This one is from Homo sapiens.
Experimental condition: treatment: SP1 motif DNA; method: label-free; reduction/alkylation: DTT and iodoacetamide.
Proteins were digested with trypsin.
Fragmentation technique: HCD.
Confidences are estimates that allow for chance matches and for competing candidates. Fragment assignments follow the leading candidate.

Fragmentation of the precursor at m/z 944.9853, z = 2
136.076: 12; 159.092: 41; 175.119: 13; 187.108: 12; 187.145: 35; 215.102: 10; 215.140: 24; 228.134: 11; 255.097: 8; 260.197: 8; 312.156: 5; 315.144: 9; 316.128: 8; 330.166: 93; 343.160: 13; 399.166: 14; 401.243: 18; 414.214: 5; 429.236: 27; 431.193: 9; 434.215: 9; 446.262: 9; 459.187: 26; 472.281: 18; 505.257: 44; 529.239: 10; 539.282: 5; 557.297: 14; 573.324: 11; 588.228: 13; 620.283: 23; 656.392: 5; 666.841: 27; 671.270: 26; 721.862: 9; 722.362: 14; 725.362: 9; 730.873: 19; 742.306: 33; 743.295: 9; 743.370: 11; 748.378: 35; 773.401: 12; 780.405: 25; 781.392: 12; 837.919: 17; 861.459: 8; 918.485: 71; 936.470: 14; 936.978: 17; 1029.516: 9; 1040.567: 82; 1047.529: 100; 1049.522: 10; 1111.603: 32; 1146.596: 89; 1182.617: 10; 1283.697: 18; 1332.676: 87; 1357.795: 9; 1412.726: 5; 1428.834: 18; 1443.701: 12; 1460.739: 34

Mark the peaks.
{"y1 +R": 175.119, "y3 +QM": 434.215, "y4 +A": 505.257, "y5 +D": 620.283, "y6 +K": 748.378, "y7 +L": 861.459, "y8 +G": 918.485, "y9 +E": 1047.529, "y10 +V": 1146.596, "y11 +W": 1332.676, "y11++": 666.841, "y12 +Q": 1460.739, "y12++": 730.873, "y13++ +V": 780.405, "y14++ +D": 837.919, "b2 +TL": 215.140, "b3 +D": 330.166, "b4 +V": 429.236, "b5 +Q": 557.297, "b6 +W": 743.370, "y9-H2O": 1029.516, "y12-NH3": 1443.701, "y12-H2O++": 721.862, "y12-NH3++": 722.362, "b3-H2O": 312.156, "b5-H2O": 539.282, "b6-H2O": 725.362, "a2": 187.145, "a4": 401.243, "prec-NH3++": 936.470, "int. DV-CO": 187.108, "int. DV": 215.102, "int. VQ": 228.134, "int. QW": 315.144, "int. DVQ": 343.160, "int. VQW": 414.214, "int. DVQW": 529.239, "immonium W": 159.092, "prec-NH3++ M+1": 936.978}

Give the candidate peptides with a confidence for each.
TLDVQWVEGLKDAQMR
Chance of being right: 99%

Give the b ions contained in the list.
b2, b3, b4, b5 and b6.